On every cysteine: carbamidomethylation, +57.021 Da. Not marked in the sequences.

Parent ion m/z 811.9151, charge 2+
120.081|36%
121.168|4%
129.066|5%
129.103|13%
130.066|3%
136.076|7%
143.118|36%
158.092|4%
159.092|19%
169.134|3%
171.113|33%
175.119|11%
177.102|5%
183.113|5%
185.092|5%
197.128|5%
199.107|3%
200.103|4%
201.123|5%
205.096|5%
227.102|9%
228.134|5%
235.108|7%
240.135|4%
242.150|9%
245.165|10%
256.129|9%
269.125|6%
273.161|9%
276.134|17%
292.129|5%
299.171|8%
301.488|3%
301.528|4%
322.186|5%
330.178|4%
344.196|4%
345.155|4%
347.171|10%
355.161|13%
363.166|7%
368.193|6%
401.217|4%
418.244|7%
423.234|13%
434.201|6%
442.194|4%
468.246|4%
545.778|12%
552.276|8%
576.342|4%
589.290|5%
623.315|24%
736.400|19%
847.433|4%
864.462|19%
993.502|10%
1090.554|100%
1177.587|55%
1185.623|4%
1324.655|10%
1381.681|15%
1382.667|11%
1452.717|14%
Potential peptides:
- AVAGFSPEQIAETFR: confident
Mods: none
Theoretical neutral mass: 1621.8100 Da
Bond coverage: 13 of 14
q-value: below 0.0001
Measured neutral mass: 1621.816 Da
Fragment annotation: imm. F 120.081 | internal-AG 129.066 | a2 143.118 | y1-NH3 158.092 | b2 171.113 | y1 175.119 | internal-GF-CO 177.102 | internal-SP 185.092 | internal-PE-CO 199.107 | internal-GF 205.096 | internal-PE 227.102 | internal-VAG 228.134 | internal-FS 235.108 | b3 242.150 | internal-AGF 276.134 | internal-GFS 292.129 | b4 299.171 | y2 322.186 | internal-PEQ 355.161 | internal-AGFS 363.166 | y3 423.234 | internal-SPEQ 442.194 | internal-PEQI 468.246 | y9 2+ 545.778 | y4 552.276 | y5 623.315 | y6 736.400 | y7-NH3 847.433 | y7 864.462 | y8 993.502 | y9 1090.554 | y10 1177.587 | y11 1324.655 | y12 1381.681 | y13 1452.717

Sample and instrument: Sample from Streptomyces peucetius subsp. caesius. Digestion protease: trypsin. Mass spectrometer: Q Exactive HF. Fragmentation method: HCD.